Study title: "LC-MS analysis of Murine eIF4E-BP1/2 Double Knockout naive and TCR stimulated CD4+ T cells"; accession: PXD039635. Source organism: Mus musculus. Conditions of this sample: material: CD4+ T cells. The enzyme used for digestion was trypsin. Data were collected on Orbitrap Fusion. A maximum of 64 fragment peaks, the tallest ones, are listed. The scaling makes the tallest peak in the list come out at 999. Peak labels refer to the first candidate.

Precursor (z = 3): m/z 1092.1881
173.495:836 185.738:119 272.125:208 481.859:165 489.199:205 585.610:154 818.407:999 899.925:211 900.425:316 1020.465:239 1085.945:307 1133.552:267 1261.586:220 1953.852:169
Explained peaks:
ion	m/z
internal PFED	489.20
y8	818.41
y10	1020.47
y11	1133.55
y12	1261.59
Peptide candidates:
  DALPVASQWGSSLNPFEDVQISDPGATTESR, tentative
Neutral mass: 3273.542 Da